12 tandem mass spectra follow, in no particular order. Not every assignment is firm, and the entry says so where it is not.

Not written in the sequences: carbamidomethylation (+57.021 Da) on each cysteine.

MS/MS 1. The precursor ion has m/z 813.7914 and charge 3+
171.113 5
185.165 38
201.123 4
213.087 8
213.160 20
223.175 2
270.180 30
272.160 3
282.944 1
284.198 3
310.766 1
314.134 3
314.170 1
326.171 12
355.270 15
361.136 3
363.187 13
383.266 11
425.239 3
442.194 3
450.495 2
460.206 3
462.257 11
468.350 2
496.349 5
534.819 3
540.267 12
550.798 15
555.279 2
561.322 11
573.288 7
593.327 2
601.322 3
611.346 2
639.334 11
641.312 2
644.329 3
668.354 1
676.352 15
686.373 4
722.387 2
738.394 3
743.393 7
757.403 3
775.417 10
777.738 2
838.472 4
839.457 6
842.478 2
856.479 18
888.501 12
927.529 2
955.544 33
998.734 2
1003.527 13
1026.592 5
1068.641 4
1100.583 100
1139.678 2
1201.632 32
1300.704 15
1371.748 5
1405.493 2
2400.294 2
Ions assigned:
363.187,y3
462.257,y4
561.322,y5
676.352,y6
775.417,y7
888.501,y8
1003.527,y9
1100.583,y10
550.798,y10²⁺
1201.632,y11
601.322,y11²⁺
1300.704,y12
1371.748,y13
686.373,y13²⁺
213.160,b2
270.180,b3
383.266,b4
496.349,b5
856.479,b9
955.544,b10
1068.641,b11
1139.678,b12
272.160,y5-H2O²⁺
757.403,y7-H2O
838.472,b9-H2O
185.165,a2
355.270,a4
171.113,int. GI
201.123,int. IS
213.087,int. PD
284.198,int. GII
314.134,int. TPD
314.170,int. VDV
326.171,int. PDL
361.136,int. SASD
425.239,int. PDLV
540.267,int. PDLVD
639.334,int. PDLVDV
Suggested sequence: LVGIISASDVIAVTPDLVDVVSEK
Match confidence: 99%

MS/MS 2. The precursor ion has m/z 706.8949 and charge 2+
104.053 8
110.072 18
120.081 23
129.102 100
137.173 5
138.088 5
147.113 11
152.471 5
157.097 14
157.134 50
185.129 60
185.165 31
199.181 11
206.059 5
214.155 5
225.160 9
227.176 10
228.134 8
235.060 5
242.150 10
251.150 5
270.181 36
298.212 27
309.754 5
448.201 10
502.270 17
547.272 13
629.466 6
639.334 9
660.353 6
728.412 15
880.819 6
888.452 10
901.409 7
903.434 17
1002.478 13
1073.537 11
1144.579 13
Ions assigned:
147.113,y1
728.412,y6
888.452,y7
1002.478,y8
185.129,b2
298.212,b3
129.102,y1-H2O
157.134,a2
Suggested sequence: IALLNCPLEIEK
Match confidence: 99%

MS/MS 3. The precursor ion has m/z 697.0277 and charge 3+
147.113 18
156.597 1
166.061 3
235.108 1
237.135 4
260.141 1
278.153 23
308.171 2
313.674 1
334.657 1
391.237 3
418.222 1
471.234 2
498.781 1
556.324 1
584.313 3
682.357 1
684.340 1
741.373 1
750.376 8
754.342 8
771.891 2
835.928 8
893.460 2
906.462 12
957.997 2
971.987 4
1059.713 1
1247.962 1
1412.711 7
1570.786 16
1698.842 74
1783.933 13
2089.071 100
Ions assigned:
147.113,y1
278.153,y2
391.237,y3
498.781,b9²⁺
1412.711,b13
750.376,b14²⁺
1570.786,b15
1698.842,b16
906.462,b17²⁺
971.987,b18²⁺
260.141,y2-H2O
741.373,b14-H2O²⁺
2089.071,prec
Suggested sequence: RIVEAARAEAESESAQIMK
Match confidence: 90%

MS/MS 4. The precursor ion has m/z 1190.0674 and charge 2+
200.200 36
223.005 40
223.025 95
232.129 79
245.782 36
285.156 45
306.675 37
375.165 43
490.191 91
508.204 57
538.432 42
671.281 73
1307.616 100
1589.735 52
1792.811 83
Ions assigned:
232.129,y2
508.204,b5
1307.616,b11
1792.811,b15
285.156,y3-H2O
375.165,b4-H2O
490.191,b5-H2O
Suggested sequence: AGTYDYICILHPWMAGQVAVN
Match confidence: 60%

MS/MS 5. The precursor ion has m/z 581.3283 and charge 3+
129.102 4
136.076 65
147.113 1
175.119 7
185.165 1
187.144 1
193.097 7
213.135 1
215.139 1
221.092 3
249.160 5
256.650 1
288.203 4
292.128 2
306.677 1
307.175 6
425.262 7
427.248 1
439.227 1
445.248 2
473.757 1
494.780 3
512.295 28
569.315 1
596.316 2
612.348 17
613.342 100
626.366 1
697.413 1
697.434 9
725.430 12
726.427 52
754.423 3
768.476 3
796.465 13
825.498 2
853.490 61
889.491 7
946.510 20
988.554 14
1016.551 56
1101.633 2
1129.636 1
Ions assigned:
175.119,y1
288.203,y2
425.262,y3
213.135,y3²⁺
512.295,y4
256.650,y4²⁺
613.342,y5
307.175,y5²⁺
726.427,y6
889.491,y7
445.248,y7²⁺
946.510,y8
473.757,y8²⁺
612.348,b5
306.677,b5²⁺
725.430,b6
796.465,b7
853.490,b8
427.248,b8²⁺
1016.551,b9
1129.636,b10
596.316,y5-NH3
185.165,a2
697.434,a6
768.476,a7
825.498,a8
988.554,a9
187.144,int. IT-CO
193.097,int. GY-CO
215.139,int. IT
221.092,int. GY
292.128,int. AGY
439.227,int. ITSH
136.076,imm(Y)
Suggested sequence: VLRNELAGYITSHLR
Match confidence: 99%

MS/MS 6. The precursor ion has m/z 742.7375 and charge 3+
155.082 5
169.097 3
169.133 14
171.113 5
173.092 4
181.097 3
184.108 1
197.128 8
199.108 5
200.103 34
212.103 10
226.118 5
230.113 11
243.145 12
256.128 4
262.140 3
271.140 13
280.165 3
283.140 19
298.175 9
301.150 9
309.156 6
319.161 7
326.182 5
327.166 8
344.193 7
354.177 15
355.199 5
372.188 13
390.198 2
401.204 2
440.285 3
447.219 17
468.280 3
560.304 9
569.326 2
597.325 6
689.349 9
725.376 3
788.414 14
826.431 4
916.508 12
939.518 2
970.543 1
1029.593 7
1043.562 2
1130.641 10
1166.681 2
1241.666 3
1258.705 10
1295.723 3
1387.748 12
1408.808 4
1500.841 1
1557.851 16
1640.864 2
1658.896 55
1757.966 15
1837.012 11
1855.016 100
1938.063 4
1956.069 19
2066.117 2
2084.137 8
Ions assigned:
262.140,y2
319.161,y3
390.198,y4
447.219,y5
560.304,y6
689.349,y7
788.414,y8
916.508,y9
1029.593,y10
1130.641,y11
1258.705,y12
1387.748,y13
1557.851,y15
1658.896,y16
1757.966,y17
1855.016,y18
1956.069,y19
2084.137,y21
200.103,b3
271.140,b4
372.188,b5
1837.012,b19
301.150,y3-H2O
1241.666,y12-NH3
1938.063,y19-H2O
2066.117,y21-H2O
354.177,b5-H2O
243.145,a4
344.193,a5
155.082,int. AT-H2O
169.133,int. PV-CO
171.113,int. GL
173.092,int. AT
181.097,int. TP-H2O
197.128,int. PV
199.108,int. TP
212.103,int. QT-H2O
230.113,int. QT
280.165,int. TPV-H2O
298.175,int. TPV
327.166,int. GATP
355.199,int. PVTG
401.204,int. TGLE
468.280,int. PVTGL
597.325,int. PVTGLE
Suggested sequence: AAGATPVTGLEQTLKVEIGAGDK
Match confidence: 99%

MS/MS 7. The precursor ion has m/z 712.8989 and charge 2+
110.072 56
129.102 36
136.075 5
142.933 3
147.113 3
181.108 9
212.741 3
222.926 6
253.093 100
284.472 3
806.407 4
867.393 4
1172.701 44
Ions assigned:
147.113,y1
1172.701,y10
253.093,b2
867.393,b7
129.102,y1-H2O
110.072,imm(H)
Suggested sequence: HDPEFLQVALKK
Match confidence: 90%

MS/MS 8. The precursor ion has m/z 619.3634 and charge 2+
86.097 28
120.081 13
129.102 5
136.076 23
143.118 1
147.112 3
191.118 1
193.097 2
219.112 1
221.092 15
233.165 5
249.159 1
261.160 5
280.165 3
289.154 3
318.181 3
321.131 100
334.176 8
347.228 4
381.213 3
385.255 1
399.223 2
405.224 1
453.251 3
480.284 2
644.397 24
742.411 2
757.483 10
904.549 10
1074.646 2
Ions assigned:
147.112,y1
347.228,y3
644.397,y6
757.483,y7
904.549,y8
1074.646,y10
221.092,b2
334.176,b3
129.102,y1-H2O
193.097,a2
233.165,int. LF-CO
261.160,int. LF
318.181,int. GLF
399.223,int. PTVT
86.097,imm(L/I)
120.081,imm(F)
136.076,imm(Y)
Suggested sequence: YGLFLPTVTVK
Match confidence: 99%

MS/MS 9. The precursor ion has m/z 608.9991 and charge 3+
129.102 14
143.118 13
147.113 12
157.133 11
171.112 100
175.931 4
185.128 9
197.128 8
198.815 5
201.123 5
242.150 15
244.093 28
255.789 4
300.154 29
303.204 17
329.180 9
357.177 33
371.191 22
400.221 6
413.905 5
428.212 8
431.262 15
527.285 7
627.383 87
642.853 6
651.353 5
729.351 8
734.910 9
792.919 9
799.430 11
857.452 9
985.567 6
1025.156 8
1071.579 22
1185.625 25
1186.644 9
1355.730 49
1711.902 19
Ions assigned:
147.113,y1
303.204,y3
431.262,y4
627.383,y6
799.430,y8
400.221,y8²⁺
1071.579,y11
1185.625,y12
642.853,y13²⁺
1355.730,y14
734.910,y15²⁺
1711.902,y18
171.112,b2
242.150,b3
357.177,b4
129.102,y1-H2O
527.285,y11-H2O²⁺
143.118,a2
329.180,a4
157.133,int. IA-CO
185.128,int. IA
197.128,int. PV
244.093,int. GAD
300.154,int. ADI
371.191,int. ADIA
Suggested sequence: LGADIAVNSGKGDPVQGVK
Match confidence: 99%

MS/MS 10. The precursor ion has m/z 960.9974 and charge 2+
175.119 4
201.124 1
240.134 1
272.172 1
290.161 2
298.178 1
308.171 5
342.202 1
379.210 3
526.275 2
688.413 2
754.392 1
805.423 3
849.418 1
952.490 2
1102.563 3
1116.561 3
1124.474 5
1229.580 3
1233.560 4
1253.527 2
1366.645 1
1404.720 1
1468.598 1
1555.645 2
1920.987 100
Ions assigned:
175.119,y1
805.423,y7
1233.560,y11
688.413,b6
1116.561,b10
952.490,prec-NH3²⁺
1920.987,prec
Suggested sequence: FRATLVPESDESLGMLR
Match confidence: 60%

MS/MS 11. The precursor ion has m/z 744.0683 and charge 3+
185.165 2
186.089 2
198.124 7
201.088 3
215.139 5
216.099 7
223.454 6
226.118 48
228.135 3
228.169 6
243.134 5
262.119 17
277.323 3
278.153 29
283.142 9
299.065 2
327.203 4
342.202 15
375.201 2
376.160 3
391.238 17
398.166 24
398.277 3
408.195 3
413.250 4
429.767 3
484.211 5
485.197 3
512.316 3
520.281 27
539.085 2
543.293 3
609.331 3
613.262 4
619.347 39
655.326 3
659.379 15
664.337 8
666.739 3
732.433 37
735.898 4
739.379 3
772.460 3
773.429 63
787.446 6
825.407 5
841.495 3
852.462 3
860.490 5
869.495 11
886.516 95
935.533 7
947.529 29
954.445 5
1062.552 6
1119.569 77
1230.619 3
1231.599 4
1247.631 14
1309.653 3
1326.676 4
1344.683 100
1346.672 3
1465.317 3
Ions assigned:
278.153,y2
391.238,y3
520.281,y4
619.347,y5
732.433,y6
860.490,y7
947.529,y8
1062.552,y9
1119.569,y10
1247.631,y11
1344.683,y12
228.169,b2
398.277,b4
512.316,b5
773.429,b7
886.516,b8
1326.676,y12-H2O
664.337,y12-NH3²⁺
869.495,b8-NH3
186.089,int. QG
198.124,int. PQ-CO
215.139,int. EI-CO
216.099,int. SQ
226.118,int. PQ
228.135,int. LN
243.134,int. EI
262.119,int. NF
283.142,int. PQG
342.202,int. IVE
375.201,int. LNF
376.160,int. NFN
398.166,int. PQGD
413.250,int. KGLN
485.197,int. PQGDS
613.262,int. PQGDSQ
Suggested sequence: VKGLNFNLPQGDSQIVEIMK
Match confidence: 99%

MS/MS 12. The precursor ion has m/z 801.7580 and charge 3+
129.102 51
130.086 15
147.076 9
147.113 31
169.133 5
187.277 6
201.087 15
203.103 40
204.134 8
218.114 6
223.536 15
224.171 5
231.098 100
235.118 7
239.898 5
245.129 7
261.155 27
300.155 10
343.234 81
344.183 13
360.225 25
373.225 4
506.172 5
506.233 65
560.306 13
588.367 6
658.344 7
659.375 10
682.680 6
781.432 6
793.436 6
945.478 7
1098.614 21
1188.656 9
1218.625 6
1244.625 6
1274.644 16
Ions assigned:
147.113,y1
343.234,y3
231.098,b2
344.183,b3
129.102,y1-H2O
130.086,y1-NH3
203.103,a2
201.087,int. AE
245.129,int. PF
300.155,int. AEV
373.225,int. PFK
Suggested sequence: TEIAEVAEPFKKGQMGSSAVPVK
Match confidence: 60%

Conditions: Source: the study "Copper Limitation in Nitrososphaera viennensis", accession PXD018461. Organism: Nitrososphaera viennensis EN76. Proteins were proteolysed with trypsin. Instrument: Q Exactive Plus. Multiply charged fragments may be listed at their singly charged m/z, since the data were charge-deconvoluted.